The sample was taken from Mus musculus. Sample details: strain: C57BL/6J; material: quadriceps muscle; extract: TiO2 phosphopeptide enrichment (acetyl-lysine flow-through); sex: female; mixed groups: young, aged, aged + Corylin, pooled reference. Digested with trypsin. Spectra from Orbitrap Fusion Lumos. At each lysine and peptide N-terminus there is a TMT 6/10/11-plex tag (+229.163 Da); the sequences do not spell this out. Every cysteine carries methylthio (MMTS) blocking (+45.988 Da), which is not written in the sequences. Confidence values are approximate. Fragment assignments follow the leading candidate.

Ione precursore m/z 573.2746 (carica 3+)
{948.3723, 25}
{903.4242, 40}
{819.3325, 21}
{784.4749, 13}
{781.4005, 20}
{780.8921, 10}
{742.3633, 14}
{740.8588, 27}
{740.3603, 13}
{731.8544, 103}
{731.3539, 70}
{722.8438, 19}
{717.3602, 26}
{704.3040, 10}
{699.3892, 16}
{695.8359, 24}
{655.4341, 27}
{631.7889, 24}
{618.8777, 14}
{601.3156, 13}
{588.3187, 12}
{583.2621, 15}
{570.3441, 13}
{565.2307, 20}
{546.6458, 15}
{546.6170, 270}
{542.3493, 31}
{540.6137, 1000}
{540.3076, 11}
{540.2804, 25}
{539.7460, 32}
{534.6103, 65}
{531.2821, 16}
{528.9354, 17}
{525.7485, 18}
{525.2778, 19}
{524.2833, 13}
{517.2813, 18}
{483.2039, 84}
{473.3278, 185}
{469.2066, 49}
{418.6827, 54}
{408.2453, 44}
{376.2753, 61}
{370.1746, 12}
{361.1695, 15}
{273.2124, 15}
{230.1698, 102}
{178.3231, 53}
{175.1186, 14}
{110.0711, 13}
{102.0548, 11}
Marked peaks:
p-H3PO4^3 540.6137
y2 473.3278
tag ion 230.1698
b6^2 483.2039
y1 376.2753
b5^2 418.6827
b7^2 539.7460
y3-H3PO4 542.3493
y4-H3PO4 655.4341
b6-NH3 948.3723
b5-NH3 819.3325
b3 565.2307
b4^2 361.1695
y5-H3PO4 784.4749
imm(E) 102.0548
b4-NH3 704.3040
Ranked matches:
* CGERDELS(ph)PK (secure)
Molecular formula: C62[13C]8H119N16[15N]2O25PS2; Theoretical neutral mass: 1716.7982 Da; Precursor error: +2.2 ppm; Intensity explained: 59%; Bond coverage: 7 of 9; Source protein: NGFI-A-binding protein 1 (Nab1, Q61122); Organism: Mus musculus